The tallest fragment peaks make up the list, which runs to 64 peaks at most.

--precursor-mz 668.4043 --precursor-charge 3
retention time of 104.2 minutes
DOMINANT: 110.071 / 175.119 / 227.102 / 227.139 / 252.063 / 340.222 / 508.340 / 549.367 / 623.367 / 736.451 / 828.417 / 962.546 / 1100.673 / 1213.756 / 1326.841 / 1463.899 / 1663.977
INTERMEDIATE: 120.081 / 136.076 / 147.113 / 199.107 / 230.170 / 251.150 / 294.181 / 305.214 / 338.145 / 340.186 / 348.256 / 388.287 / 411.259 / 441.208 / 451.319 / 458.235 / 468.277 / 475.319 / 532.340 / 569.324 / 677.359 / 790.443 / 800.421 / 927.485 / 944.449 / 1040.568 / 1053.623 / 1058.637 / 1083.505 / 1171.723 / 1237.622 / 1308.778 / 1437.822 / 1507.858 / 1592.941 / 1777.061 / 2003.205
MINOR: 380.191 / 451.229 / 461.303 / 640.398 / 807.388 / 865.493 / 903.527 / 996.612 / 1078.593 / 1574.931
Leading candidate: (ac)-ALLAEHLLK(tmtpro)PLPADR - 0.98
Modified residues: acetylation on the N-terminus and a TMTpro tag on K9 | Monoisotopic mass: 2002.1900 Da | Mass error: +0.5 ppm | Explained intensity: 42% | Observed mass: 2002.191 Da | Order taken from the database: A1-L2, K9-L11, P12-D14
What each peak is:
1213.756  y(8)
1326.841  y(9)
227.139  b(2)
340.222  b(3)
175.119  y(1)
110.071  imm. H
1663.977  y(12)
1463.899  y(10)
1100.673  y(7)
1592.941  y(11)
677.359  b(6)
411.259  b(4)
305.214  whole tag
790.443  b(7)
458.235  y(4)
2003.205  precursor
1777.061  y(13)
338.145  internal AEH
441.208  y(4)-NH3
380.191  internal EHL
903.527  b(8)
1574.931  y(11)-H2O
451.229  internal LAEH

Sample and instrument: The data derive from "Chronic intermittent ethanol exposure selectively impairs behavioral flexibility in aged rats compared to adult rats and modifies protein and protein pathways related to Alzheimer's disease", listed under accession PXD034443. Sample organism: Rattus norvegicus. Sample details: material: hippocampus; time: aged (70 weeks old at start); extract: phosphopeptide enrichment; tmt mix: ethanol gavage and water gavage rats; fraction: 5. The protease here was trypsin. The instrument in this experiment was Q Exactive HF.